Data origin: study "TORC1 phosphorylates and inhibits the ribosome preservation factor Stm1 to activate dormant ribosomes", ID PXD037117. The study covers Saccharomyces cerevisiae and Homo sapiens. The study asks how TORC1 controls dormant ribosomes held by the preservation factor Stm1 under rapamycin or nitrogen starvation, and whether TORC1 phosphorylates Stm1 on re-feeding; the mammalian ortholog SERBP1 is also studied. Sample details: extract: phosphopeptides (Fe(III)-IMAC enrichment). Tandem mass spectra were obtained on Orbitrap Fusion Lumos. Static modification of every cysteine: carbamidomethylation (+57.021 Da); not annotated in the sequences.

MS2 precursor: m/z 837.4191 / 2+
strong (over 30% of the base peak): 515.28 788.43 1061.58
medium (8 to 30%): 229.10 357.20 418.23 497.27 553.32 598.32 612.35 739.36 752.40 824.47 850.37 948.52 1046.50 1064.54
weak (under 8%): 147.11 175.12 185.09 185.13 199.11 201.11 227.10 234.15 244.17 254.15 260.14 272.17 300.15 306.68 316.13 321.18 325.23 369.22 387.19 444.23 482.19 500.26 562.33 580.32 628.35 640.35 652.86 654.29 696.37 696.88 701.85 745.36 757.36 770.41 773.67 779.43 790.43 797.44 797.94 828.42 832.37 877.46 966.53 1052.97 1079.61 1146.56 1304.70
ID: LASPMKPVPGT(ph)PPSSK 0.99
Share of listed intensity explained: 76%; Bond coverage: 11 of 15; Measured neutral mass: 1672.824 Da
Peak labels:
515.28: y5
1061.58: b11-H3PO4
788.43: prec-H3PO4++
948.52: y10-H3PO4
1046.50: y10
357.20: int PMK
850.37: y8
752.40: y8-H3PO4
824.47: b8
598.32: y6-H3PO4
229.10: int PM
418.23: y4
553.32: int PMKPV
497.27: y5-H2O
652.86: y13-H3PO4++
696.88: y14-H3PO4++ iso1
696.37: y14-H3PO4++
260.14: int MK
444.23: int SPMK
500.26: b5
185.13: b2
701.85: y13++
234.15: y2
628.35: b6
1304.70: y13-H3PO4
201.11: int PM-CO
147.11: y1
316.13: int SPM
185.09: int SP
244.17: a3
745.36: y14++
832.37: y8-H2O
369.22: b4
828.42: prec-H2O++
321.18: y3
254.15: b3-H2O
325.23: int KPV